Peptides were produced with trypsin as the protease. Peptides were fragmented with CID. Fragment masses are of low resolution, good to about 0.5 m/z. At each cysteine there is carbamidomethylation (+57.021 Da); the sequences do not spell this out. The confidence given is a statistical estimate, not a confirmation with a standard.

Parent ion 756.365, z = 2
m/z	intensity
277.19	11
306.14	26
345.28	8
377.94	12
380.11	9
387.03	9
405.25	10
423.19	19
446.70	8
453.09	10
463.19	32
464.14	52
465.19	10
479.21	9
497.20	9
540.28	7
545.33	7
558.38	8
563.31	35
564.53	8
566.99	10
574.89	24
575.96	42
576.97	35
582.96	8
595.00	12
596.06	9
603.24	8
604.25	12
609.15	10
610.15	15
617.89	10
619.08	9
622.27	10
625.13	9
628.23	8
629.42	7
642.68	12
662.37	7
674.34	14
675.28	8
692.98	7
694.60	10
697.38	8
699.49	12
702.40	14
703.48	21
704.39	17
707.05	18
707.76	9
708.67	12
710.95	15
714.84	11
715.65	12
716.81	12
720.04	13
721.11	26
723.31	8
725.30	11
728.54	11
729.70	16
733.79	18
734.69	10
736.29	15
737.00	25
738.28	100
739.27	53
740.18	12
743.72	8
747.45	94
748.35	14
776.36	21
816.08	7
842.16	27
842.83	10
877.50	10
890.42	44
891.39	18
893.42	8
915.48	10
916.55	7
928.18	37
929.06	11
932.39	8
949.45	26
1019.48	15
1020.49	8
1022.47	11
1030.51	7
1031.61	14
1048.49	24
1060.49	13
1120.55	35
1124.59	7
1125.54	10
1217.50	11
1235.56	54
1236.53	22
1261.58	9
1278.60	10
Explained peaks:
  277.19 b2
  464.14 y4
  545.33 y5-H2O
  563.31 y5
  604.25 b5-H2O
  622.27 b5
  662.37 y6
  736.29 b6
  747.45 precursor-H2O²⁺
  776.36 y7
  890.42 y8
  891.39 y8+i
  932.39 b8-NH3
  949.45 b8
  1019.48 y9
  1020.49 y9+i
  1030.51 b9-H2O
  1048.49 b9
  1120.55 y10
  1235.56 y11
  1236.53 y11+i
  1261.58 b11-NH3
  1278.60 b11
Likeliest peptide: LYDTENNVVTESK (0.99)
Molecular formula: C64H102N16O26; Explained intensity: 32%; Precursor neutral mass: 1510.715 Da